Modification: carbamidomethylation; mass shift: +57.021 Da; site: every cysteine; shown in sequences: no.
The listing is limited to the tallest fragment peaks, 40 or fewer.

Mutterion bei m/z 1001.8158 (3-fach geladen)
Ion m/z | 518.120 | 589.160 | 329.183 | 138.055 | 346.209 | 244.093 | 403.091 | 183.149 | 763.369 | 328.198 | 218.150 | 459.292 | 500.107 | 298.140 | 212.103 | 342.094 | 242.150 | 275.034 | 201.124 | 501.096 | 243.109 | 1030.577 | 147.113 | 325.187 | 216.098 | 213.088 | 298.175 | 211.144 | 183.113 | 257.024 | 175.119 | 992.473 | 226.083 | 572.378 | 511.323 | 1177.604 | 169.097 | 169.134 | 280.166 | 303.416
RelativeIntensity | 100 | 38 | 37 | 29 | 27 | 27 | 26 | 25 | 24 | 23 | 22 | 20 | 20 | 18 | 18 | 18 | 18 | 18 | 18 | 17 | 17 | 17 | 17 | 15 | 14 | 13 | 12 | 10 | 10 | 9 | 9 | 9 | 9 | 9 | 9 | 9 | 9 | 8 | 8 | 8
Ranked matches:
1) CDQDAQNPLSAGLQGASLM[Oxidation]ETVELLQAK (confidence 0.90)
Formula: C124H207N35O47S2 | Calculated mass: 3002.4325 Da | Precursor mass error: -2.3 ppm | Share of listed intensity explained: 35% | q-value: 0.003 | Protein: Dynactin subunit 2 (DCTN2, A0ABI7YXV2) | Location: 244-271 | Protein's organism: Felis catus | Order not fixed by the main ion series: C1-L18, E20-E23
Fragment ions:
ion	m/z
y1	147.113
y2	218.150
y3	346.209
y4	459.292
y5	572.378
y9	1030.577
y10	1177.604
y2-NH3	201.124
y3-H2O	328.198
y3-NH3	329.183
int(SAG)	216.098
int(AGL)	242.150
int(PLS-H2O)	280.166
int(PLS)	298.175
int(NPL)	325.187

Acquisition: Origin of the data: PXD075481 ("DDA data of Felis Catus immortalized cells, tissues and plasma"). The material is from Felis catus. Recorded for this sample: material: brain tissue; health: healthy. Proteolysis was carried out with trypsin. The fragmentation method was HCD, and the measurements were made on Q Exactive HF.